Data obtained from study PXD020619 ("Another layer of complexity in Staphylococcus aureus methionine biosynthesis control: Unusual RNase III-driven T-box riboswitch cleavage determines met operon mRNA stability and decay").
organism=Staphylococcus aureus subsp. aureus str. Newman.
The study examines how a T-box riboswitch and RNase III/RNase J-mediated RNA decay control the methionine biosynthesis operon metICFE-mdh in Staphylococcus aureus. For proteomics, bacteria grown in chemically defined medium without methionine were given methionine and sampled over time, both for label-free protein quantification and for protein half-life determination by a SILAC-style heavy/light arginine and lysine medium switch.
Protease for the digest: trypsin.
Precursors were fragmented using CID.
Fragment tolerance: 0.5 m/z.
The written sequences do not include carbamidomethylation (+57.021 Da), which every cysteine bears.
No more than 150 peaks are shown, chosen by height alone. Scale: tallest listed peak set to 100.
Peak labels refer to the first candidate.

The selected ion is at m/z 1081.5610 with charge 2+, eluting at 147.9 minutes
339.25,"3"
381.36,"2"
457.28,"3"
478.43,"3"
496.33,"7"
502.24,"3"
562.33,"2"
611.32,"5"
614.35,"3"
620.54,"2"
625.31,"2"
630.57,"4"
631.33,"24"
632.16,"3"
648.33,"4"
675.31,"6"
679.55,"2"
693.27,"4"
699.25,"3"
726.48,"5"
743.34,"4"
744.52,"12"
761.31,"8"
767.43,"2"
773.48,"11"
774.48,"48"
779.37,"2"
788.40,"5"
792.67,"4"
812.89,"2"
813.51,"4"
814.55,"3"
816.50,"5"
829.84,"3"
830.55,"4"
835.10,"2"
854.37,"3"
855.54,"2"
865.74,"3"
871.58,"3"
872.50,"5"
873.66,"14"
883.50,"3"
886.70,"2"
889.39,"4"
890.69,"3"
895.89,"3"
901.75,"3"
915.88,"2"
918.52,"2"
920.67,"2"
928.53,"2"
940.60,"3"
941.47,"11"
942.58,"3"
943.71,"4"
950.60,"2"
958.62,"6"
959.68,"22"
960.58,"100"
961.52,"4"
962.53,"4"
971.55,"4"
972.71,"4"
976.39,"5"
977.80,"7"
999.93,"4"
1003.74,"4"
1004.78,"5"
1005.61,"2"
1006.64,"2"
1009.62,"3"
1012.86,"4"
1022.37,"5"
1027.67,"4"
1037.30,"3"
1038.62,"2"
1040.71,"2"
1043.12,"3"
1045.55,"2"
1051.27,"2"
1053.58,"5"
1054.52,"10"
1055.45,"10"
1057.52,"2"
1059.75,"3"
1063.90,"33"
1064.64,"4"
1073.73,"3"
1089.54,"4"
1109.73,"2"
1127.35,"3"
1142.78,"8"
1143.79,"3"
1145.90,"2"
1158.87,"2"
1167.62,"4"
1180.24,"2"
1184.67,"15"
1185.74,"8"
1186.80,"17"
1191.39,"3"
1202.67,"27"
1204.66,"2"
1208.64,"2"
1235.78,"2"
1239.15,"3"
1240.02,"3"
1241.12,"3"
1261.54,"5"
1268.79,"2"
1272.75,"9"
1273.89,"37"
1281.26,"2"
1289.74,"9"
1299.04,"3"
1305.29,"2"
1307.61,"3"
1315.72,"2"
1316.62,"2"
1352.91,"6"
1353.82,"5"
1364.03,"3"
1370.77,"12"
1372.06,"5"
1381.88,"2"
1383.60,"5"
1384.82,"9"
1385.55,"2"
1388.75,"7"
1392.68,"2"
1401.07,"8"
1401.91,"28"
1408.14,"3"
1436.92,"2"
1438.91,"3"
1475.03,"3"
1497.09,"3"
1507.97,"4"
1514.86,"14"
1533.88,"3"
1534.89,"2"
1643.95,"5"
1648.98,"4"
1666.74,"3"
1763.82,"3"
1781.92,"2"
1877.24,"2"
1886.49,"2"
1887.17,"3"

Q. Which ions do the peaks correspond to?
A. {"960.58": "y_8", "774.48": "y_6", "1273.89": "y_11", "1401.91": "y_12", "1202.67": "b_10", "631.33": "b_5-NH3", "1186.80": "y_10", "1184.67": "b_10-H2O", "1514.86": "y_13", "873.66": "y_7", "1370.77": "b_12-H2O", "744.52": "b_6-NH3", "1384.82": "y_12-NH3", "1272.75": "b_11-NH3", "1289.74": "b_11", "1185.74": "b_10-H2O isotope", "1388.75": "b_12", "496.33": "y_4", "1643.95": "y_14", "872.50": "b_7-NH3", "743.34": "b_6-H2O", "889.39": "b_7", "648.33": "b_5", "961.52": "y_8 isotope", "1089.54": "b_9", "1533.88": "b_13-H2O", "478.43": "y_4-H2O", "502.24": "b_4-NH3", "1073.73": "y_9", "632.16": "b_5-NH3 isotope", "1763.82": "b_15-H2O", "381.36": "y_3", "1781.92": "b_15"}

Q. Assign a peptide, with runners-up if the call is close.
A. QFENEIQSLISVYDDILK[+8.0142], 99%

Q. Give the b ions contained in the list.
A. b5, b7, b9, b10, b11, b12 and b15.

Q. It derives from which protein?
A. Septation ring formation regulator EzrA (ezrA, A6QHQ1), residues 352 to 369.

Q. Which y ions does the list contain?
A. y3, y4, y6, y7, y8, y9, y10, y11, y12, y13 and y14.

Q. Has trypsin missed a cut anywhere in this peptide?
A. It has none.